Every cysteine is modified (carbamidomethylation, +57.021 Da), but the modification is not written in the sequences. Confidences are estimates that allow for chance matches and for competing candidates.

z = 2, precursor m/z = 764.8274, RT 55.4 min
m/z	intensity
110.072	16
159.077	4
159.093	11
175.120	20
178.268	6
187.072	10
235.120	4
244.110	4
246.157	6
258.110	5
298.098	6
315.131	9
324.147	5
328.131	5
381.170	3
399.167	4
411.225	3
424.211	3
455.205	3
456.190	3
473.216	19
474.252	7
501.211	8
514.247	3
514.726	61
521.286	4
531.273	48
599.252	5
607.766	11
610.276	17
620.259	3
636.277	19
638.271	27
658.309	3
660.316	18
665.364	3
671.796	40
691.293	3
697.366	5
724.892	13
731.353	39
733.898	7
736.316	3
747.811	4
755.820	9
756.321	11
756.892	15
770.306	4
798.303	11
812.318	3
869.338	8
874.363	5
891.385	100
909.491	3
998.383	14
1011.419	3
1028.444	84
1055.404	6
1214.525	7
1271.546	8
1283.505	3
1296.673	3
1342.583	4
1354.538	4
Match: GEAGWHCAEGPMAR, high
Modified residues: only the fixed ones
Elemental formula: C63H93N21O20S2
Calculated mass: 1527.6347 Da
Error: +3.6 ppm
Bond coverage: 12 of 13
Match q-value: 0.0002
Protein: Glutamine-dependent NAD(+) synthetase (nadE, Q2K7N5)
Residues: 254-267
Organism: Rhizobium etli
Neutral mass: 1527.640 Da
Order not shown by the fragments: P11-M12
Annotated peaks:
| m/z | ion |
|---|---|
| 110.072 | imm(H) |
| 159.077 | a2 |
| 159.093 | imm(W) |
| 175.120 | y1 |
| 187.072 | b2 |
| 244.110 | int. GW |
| 246.157 | y2 |
| 258.110 | b3 |
| 298.098 | int. HC |
| 315.131 | b4 |
| 324.147 | int. WH |
| 381.170 | int. GWH |
| 473.216 | a5 |
| 474.252 | y4 |
| 501.211 | b5 |
| 514.247 | y5-NH3 |
| 514.726 | y9^2 |
| 531.273 | y5 |
| 599.252 | y10-NH3^2 |
| 607.766 | y10^2 |
| 610.276 | a6 |
| 620.259 | b6-H2O |
| 636.277 | y11^2 |
| 638.271 | b6 |
| 660.316 | y6 |
| 671.796 | y12^2 |
| 731.353 | y7 |
| 736.316 | y13^2 |
| 755.820 | parent-H2O^2 |
| 756.321 | parent-NH3^2 |
| 770.306 | a7 |
| 798.303 | b7 |
| 869.338 | b8 |
| 874.363 | y8-NH3 |
| 891.385 | y8 |
| 998.383 | b9 |
| 1011.419 | y9-NH3 |
| 1028.444 | y9 |
| 1055.404 | b10 |
| 1214.525 | y10 |
| 1271.546 | y11 |
| 1283.505 | b12 |
| 1342.583 | y12 |
| 1354.538 | b13 |

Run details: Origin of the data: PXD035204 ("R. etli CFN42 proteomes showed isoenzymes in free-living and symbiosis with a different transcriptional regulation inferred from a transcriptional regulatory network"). Sample from Rhizobium etli CFN 42. Sample details: strain: CFN42; material: bacteroids from root nodules; setting: symbiosis with Phaseolus vulgaris; time: 18 days post-inoculation. The proteins were cleaved with trypsin. Fragmentation: HCD; instrument: LTQ.